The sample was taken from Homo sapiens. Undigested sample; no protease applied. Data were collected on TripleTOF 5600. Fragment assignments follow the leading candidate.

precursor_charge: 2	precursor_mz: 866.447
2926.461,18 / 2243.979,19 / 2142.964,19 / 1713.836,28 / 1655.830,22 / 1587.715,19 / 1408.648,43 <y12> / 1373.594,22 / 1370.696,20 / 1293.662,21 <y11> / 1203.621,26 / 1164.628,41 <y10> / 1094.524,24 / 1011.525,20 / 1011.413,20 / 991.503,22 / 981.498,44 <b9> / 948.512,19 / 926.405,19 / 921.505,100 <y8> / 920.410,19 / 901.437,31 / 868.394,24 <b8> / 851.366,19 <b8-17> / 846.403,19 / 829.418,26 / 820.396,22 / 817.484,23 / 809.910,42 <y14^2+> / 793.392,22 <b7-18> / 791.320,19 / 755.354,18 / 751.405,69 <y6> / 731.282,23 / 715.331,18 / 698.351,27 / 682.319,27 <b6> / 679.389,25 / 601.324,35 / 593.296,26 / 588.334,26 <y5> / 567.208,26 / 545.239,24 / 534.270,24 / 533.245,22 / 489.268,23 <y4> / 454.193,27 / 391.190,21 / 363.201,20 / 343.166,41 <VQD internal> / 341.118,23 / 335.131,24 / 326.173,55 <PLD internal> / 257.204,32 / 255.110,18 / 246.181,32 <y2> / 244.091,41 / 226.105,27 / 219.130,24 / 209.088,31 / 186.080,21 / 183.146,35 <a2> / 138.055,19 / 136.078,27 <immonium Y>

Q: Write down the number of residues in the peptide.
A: 15 residues in total.

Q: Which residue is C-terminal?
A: Residue: lysine (K).

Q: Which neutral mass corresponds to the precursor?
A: The calculation (m/z − 1.00728) × 2 returns 1730.879 Da.

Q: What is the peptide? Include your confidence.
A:
1. IPLDENEGIYVQDVK - high, 99%